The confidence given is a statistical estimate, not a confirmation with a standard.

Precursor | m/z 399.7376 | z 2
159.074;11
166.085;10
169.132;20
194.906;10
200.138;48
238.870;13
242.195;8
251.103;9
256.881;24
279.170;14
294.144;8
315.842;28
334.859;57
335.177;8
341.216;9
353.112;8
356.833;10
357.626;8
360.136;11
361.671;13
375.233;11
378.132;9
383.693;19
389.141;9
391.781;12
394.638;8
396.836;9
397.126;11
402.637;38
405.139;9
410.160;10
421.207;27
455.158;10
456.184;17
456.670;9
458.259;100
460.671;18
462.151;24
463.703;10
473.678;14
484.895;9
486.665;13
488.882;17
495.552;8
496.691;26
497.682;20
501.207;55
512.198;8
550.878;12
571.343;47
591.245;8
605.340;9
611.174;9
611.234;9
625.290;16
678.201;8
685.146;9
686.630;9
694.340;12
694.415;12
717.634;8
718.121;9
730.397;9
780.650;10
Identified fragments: 458.259 = y4 | 571.343 = y5 | 341.216 = b3 | 200.138 = a2
Interpretation: NLIPVDK (prob. 80%)

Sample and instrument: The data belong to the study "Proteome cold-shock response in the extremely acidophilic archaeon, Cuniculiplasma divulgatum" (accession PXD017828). The sample was obtained from Cuniculiplasma divulgatum. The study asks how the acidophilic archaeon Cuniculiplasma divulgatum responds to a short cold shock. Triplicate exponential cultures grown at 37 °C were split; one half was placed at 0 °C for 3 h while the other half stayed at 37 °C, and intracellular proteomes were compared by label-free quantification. Cells bead-beaten in ammonium bicarbonate with protease inhibitors; RapiGest denaturation, DTT/iodoacetamide, overnight trypsin digestion; glycophosphorylase B standard spiked; nanoACQUITY UPLC with SYNAPT G2-Si label-free quantification. Proteins were cut into peptides with trypsin.